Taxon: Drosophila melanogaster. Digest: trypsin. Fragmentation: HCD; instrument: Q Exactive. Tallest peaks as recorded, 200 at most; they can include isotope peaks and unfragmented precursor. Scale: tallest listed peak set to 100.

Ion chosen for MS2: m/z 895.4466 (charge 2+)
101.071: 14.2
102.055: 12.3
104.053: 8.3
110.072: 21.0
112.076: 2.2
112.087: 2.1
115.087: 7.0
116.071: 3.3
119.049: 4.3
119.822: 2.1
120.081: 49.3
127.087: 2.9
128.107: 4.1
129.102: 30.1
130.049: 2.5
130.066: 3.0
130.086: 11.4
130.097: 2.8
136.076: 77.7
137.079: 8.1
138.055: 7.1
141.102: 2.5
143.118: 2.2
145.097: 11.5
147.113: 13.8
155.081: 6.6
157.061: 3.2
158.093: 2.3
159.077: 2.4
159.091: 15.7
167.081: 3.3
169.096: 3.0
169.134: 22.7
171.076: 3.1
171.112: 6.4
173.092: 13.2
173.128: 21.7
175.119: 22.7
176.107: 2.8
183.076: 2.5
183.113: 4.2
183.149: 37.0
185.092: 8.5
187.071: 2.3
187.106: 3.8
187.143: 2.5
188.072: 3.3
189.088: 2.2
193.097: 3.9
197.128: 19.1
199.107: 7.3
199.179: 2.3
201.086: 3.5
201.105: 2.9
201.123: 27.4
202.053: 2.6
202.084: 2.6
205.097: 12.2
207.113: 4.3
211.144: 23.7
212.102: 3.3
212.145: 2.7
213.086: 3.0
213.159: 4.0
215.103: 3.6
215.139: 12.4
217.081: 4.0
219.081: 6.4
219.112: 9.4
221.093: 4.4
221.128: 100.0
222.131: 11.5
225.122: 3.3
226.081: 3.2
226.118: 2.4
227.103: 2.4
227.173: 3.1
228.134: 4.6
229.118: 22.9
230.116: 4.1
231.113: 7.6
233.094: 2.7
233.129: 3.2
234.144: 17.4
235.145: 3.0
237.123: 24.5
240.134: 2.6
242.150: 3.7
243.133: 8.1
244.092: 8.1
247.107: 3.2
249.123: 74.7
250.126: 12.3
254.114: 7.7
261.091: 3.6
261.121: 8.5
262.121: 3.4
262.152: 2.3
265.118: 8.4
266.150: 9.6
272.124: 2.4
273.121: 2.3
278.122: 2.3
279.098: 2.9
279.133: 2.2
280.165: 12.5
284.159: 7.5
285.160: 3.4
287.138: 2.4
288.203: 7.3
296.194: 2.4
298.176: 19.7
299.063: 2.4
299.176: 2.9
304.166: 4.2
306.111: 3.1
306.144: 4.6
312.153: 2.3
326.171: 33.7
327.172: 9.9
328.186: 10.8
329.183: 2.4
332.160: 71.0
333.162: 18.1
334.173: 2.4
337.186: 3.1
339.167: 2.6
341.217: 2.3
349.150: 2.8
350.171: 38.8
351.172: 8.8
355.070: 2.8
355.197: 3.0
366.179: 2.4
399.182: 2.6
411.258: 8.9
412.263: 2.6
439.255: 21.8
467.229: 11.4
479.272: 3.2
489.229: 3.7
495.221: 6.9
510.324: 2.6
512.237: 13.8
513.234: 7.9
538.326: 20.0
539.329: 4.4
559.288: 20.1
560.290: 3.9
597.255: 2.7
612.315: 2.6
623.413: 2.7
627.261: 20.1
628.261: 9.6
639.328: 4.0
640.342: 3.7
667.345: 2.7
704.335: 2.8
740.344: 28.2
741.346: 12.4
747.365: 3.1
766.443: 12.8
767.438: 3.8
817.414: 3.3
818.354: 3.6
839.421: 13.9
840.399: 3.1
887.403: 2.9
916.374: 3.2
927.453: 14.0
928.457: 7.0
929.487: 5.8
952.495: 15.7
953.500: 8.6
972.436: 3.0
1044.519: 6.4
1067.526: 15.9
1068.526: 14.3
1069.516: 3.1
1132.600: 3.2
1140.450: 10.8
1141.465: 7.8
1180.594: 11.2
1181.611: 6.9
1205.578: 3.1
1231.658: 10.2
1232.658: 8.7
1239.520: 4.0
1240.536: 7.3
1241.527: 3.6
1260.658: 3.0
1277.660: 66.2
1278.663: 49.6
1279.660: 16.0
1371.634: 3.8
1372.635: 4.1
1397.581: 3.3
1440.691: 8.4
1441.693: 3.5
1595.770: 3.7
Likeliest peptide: TFTYPLDLVLDYDSK
Chance of being right: 99%
PTMs: none
Elemental formula: C84H124N16O27
Calculated monoisotopic mass: 1788.8822 Da
Precursor mass error: -2.0 ppm
Share of listed intensity explained: 58%
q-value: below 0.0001
Observed mass: 1788.879 Da
Assigned peaks: 221.128 (a2), 136.076 (Y immonium), 249.123 (b2), 332.160 (b3-H2O), 1277.660 (y11), 1278.663 (y11 13C), 120.081 (F immonium), 350.171 (b3), 183.149 (internal-PL-CO), 326.171 (internal-PLD), 129.102 (y1-H2O), 740.344 (y6), 201.123 (internal-LD-CO), 237.123 (internal-TY-CO), 211.144 (internal-PL), 229.118 (internal-LD), 439.255 (internal-PLDL), 627.261 (y5), 538.326 (internal-PLDLV), 333.162 (b3-H2O 13C), 234.144 (y2), 1279.660 (y11 13C2), 1067.526 (y9), 952.495 (y8), 1068.526 (y9 13C), 839.421 (y7), 147.113 (y1), 512.237 (y4), 741.346 (y6 13C), 250.126 (b2 13C), 222.131 (a2 13C), 130.086 (y1-NH3), 328.186 (internal-DLV), 327.172 (internal-PLD 13C), 628.261 (y5 13C), 351.172 (b3 13C), 953.500 (y8 13C), 261.121 (internal-YP), 265.118 (internal-TY), 137.079 (Y immonium 13C), 513.234 (b4), 231.113 (b2-H2O), 495.221 (b4-H2O), 539.329 (internal-PLDLV 13C), 213.159 (internal-LV), 639.328 (y11^2+), 233.129 (internal-YP-CO), 247.107 (internal-TY-H2O), 1260.658 (b11-H2O), 235.145 (y2 13C), 279.098 (internal-DY), 212.145 (internal-PL 13C)